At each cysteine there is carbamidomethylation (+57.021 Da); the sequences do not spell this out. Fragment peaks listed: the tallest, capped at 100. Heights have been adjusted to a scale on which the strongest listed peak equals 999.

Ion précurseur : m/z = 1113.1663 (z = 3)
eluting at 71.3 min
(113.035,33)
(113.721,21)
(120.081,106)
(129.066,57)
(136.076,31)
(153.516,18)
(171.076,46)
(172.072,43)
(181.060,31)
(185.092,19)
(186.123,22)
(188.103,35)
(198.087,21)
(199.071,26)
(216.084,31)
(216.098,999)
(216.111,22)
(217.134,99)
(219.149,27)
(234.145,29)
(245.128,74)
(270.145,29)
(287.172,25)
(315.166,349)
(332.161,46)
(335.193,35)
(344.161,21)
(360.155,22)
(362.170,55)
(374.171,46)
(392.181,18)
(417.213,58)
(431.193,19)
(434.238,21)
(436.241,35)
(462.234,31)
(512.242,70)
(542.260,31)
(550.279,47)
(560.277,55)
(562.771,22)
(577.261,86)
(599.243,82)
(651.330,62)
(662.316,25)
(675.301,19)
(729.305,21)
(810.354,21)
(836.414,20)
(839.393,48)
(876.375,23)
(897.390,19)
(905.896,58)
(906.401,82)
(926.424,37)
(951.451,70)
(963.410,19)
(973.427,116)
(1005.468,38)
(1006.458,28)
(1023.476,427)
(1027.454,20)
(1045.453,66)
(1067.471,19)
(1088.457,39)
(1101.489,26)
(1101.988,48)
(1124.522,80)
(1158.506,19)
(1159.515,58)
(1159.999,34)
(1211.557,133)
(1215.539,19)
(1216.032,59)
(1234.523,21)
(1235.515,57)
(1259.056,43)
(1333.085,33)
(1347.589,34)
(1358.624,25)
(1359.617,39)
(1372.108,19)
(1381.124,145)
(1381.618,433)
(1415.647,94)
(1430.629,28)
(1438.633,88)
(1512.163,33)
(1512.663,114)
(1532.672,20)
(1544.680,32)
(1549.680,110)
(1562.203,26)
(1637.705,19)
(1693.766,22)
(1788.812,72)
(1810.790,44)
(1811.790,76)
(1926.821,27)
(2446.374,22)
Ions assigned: 120.08 (Imm-F), 136.08 (Imm-Y), 185.09 (PS internal), 188.10 (a2), 198.09 (b2-H2O), 199.07 (b2-NH3), 216.10 (b2), 217.13 (PF-CO internal), 234.15 (y2), 245.13 (PF internal), 287.17 (a3), 315.17 (b3), 332.16 (PFS internal), 335.19 (y3), 360.16 (FDP internal), 362.17 (VFD internal), 374.17 (PFE internal), 392.18 (DLY internal), 431.19 (PFEG internal), 434.24 (a4), 436.24 (y4), 462.23 (b4), 512.24 (y10^2), 550.28 (y5), 562.77 (y11^2), 577.26 (b5), 651.33 (y6), 839.39 (y8), 926.42 (y9), 963.41 (y18^2), 1005.47 (y10-H2O), 1006.46 (y10-NH3), 1023.48 (y10), 1101.49 (y20^2), 1101.99 (y20^2 isotope), 1124.52 (y11), 1211.56 (y12), 1215.54 (y22^2), 1259.06 (y23^2), 1358.62 (y13), 1359.62 (y13 isotope), 1372.11 (y25-H2O^2), 1381.12 (y25^2), 1381.62 (y25^2 isotope), 1415.65 (y14), 1438.63 (y26^2), 1512.16 (y27^2), 1512.66 (y27^2 isotope), 1544.68 (y15), 1549.68 (b13), 1788.81 (y17)
Top candidate: TNVFDPFSLDLYDPFEGFSTPSGMTNTTSK and a sodium ion in place of a proton (+21.982 Da), position not fixed by the fragments
Posterior probability: 0.90
Organism: Brassica napus | Measured neutral mass: 3336.477 Da

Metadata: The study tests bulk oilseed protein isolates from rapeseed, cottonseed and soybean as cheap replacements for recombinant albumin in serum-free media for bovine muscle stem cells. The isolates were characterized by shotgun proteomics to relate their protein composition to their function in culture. Sample conditions: organism: Brassica napus; material: rapeseed protein isolate; extract: alkaline extraction, acid precipitation, soluble at pH 7.2, ultrafiltration 3 kDa. Digestion: trypsin. Instrument = Orbitrap Exploris 480; fragmentation = HCD.